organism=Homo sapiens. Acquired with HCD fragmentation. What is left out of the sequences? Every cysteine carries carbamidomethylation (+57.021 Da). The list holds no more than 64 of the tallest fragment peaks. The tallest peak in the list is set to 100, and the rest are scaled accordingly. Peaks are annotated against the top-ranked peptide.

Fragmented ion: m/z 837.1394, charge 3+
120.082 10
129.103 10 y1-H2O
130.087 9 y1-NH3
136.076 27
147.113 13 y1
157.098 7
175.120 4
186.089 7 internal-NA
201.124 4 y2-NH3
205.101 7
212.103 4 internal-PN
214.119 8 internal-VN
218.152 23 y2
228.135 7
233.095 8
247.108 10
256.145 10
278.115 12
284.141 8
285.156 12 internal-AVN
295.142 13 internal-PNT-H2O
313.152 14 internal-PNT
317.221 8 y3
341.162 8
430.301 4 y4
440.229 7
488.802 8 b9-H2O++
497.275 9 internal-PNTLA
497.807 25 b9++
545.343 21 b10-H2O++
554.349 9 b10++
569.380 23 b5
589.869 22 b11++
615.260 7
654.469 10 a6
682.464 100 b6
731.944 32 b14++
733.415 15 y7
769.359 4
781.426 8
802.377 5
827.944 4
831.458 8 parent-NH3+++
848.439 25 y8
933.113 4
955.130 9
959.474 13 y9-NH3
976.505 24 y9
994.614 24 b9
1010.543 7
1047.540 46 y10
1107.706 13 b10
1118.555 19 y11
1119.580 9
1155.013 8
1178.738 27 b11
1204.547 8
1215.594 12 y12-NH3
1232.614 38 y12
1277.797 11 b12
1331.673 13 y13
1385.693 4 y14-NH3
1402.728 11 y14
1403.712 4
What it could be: {"RSLLVIPNTLAVNAAQDSTDLVAK": "99%"}
Modified residues: none
Molecular formula: C109H189N31O36
Calculated monoisotopic mass: 2508.3912 Da
Mass error: +2.1 ppm
Matched intensity: 77%
Backbone bonds with an ion: 15 of 23
Taxon: Homo sapiens
Order not fixed by the main ion series: R1-V5, P7-T9, S18-D20